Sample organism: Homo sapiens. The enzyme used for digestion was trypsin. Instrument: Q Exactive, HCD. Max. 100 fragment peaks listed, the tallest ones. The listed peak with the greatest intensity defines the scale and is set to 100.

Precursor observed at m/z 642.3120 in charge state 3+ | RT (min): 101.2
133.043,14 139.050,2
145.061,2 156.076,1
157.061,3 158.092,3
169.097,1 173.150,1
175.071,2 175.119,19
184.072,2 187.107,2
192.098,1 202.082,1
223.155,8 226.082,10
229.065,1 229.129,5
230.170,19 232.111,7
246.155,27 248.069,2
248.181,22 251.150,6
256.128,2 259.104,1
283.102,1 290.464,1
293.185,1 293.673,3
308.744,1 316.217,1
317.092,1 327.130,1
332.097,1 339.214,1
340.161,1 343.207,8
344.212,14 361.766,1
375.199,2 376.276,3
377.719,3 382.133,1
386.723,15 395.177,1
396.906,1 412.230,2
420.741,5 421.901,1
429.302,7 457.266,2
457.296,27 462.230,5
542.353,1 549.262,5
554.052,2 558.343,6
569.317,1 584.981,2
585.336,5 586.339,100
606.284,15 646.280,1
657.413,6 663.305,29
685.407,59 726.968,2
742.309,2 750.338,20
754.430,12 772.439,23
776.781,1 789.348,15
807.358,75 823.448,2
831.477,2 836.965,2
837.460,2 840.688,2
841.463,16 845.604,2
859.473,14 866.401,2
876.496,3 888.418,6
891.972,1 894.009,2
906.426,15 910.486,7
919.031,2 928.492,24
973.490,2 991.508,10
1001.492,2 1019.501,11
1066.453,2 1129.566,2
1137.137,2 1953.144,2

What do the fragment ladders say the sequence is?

The neutral mass calculated from the precursor m/z 642.3120 and charge 3+ is 1923.914 Da.

Stepping through the y ions from the C-terminus, beginning from water plus a proton (19.018):
y1 175.119: +156.101 = R
y2 246.155: +71.036 = A
y3 375.199: +129.044 = E
y4 462.230: +87.031 = S
y5 549.262: +87.032 = S
y6 606.284: +57.022 = G
y7 663.305: +57.021 = G
y8 750.338: +87.033 = S
y9 807.358: +57.020 = G
y10 906.426: +99.068 = V
y11 1066.453: +160.027 = C(+57.02)
Remainder from the last y ion to MH+: 858.47 = a gap that this step does not resolve

b ions read from the N-terminal end; the starting point is a proton (1.007):
b1 344.212: +343.205 = N with the terminal +229.16
b2 457.296: +113.084 = L/I
b3 586.339: +129.043 = E
b4 685.407: +99.068 = V
b5 772.439: +87.032 = S
b6 859.473: +87.034 = S
b7 1019.501: +160.028 = C(+57.02)

The peptide in the match is (+229.16)-NLEVSSC(+57.02)VGSGGSSEAR, at 1923.916 Da by calculation. The mass differences alone cannot distinguish L from I.

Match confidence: 99%
What each peak is: 175.12 = y1, 246.16 = y2, 375.20 = y3, 462.23 = y4, 549.26 = y5, 606.28 = y6, 663.31 = y7, 750.34 = y8, 807.36 = y9, 906.43 = y10, 1066.45 = y11, 344.21 = b1, 457.30 = b2, 586.34 = b3, 685.41 = b4, 772.44 = b5, 859.47 = b6, 1019.50 = b7, 158.09 = y1-NH3, 229.13 = y2-NH3, 646.28 = y7-NH3, 789.35 = y9-H2O, 395.18 = y9-H2O^2+, 888.42 = y10-H2O, 569.32 = b3-NH3, 754.43 = b5-H2O, 841.46 = b6-H2O, 1001.49 = b7-H2O, 316.22 = a1, 429.30 = a2, 558.34 = a3, 657.41 = a4, 831.48 = a6, 991.51 = a7, 145.06 = GS internal, 157.06 = SS-H2O internal, 169.10 = VS-H2O internal, 175.07 = SS internal, 184.07 = GSG-H2O internal, 187.11 = VS internal, 202.08 = GSG internal, 248.07 = SC(+57.02) internal, 259.10 = GSGG internal, 133.04 = imm. C(cam), 230.17 = intact tag